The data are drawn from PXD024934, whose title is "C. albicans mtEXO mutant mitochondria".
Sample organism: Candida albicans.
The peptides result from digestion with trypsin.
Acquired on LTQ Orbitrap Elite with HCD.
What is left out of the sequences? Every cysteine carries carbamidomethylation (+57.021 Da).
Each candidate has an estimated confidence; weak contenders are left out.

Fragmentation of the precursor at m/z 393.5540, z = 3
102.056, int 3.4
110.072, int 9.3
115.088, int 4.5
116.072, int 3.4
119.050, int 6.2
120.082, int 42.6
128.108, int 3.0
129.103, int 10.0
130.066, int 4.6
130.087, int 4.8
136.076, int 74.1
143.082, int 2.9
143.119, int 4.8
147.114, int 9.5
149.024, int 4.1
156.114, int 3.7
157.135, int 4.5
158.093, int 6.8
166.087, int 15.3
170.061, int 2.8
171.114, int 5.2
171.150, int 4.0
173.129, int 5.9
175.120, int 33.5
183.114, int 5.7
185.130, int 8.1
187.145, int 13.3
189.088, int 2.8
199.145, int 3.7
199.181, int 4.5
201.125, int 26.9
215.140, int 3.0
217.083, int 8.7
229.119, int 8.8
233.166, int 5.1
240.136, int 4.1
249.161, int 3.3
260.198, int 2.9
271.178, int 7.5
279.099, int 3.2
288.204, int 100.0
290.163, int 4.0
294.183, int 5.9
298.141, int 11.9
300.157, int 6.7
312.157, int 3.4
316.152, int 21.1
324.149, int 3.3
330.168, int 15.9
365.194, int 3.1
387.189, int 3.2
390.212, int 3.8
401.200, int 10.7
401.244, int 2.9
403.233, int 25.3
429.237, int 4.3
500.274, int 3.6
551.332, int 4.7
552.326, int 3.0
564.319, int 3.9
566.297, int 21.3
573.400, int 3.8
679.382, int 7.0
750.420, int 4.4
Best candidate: VTDLALYDIR (prob. 99%)
Molecular formula: C53H87N13O17
Precursor error: +5.0 ppm
Matched intensity: 64%
Bond coverage: 8 of 9
Organism: Candida albicans
Residues the ladder does not order: V1-T2
Fragment annotation: 175.120 [y1], 288.204 [y2], 403.233 [y3], 566.297 [y4], 679.382 [y5], 750.420 [y6], 201.125 [b2], 316.152 [b3], 429.237 [b4], 500.274 [b5], 158.093 [y1-NH3], 271.178 [y2-NH3], 183.114 [b2-H2O], 298.141 [b3-H2O], 173.129 [a2], 401.244 [a4], 157.135 [internal-LA-CO], 185.130 [internal-LA], 189.088 [internal-TD-CO], 217.083 [internal-TD], 229.119 [internal-DL], 279.099 [internal-YD], 300.157 [internal-DLA], 312.157 [internal-TDL-H2O], 330.168 [internal-TDL], 136.076 [Y immonium]